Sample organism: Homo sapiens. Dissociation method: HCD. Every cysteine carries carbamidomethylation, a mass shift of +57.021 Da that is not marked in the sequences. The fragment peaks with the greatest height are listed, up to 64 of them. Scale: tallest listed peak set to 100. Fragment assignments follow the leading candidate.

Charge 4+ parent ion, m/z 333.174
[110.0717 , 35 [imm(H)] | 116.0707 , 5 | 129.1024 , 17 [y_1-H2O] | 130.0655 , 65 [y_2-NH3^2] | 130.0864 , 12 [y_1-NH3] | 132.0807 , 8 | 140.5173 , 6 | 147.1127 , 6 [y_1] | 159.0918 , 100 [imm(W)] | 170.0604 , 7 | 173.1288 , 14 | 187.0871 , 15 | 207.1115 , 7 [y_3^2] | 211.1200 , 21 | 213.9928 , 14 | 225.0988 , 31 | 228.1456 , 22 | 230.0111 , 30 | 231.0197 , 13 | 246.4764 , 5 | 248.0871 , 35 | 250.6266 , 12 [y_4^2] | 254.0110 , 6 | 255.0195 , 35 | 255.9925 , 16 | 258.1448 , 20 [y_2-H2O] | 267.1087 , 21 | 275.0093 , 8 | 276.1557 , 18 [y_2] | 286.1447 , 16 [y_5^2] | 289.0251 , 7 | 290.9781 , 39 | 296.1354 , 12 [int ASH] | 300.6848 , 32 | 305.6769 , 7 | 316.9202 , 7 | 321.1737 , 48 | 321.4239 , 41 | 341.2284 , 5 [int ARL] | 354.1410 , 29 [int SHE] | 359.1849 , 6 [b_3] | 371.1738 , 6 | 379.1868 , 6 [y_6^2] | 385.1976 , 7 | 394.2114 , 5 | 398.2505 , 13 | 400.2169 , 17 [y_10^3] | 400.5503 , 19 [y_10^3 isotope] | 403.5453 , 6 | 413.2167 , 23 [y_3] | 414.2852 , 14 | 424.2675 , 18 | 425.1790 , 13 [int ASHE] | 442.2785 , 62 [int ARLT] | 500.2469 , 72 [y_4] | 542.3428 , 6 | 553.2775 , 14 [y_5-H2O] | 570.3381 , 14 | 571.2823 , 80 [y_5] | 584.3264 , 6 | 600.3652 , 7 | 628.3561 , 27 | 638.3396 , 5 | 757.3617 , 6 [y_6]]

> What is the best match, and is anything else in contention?
MARLTWASHEK - 99%

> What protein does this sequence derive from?
Protein S100-A9 (S100A9, P06702), residues 83 to 93.

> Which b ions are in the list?
b3.

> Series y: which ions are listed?
y1, y2, y3, y4, y5, y6 and y10.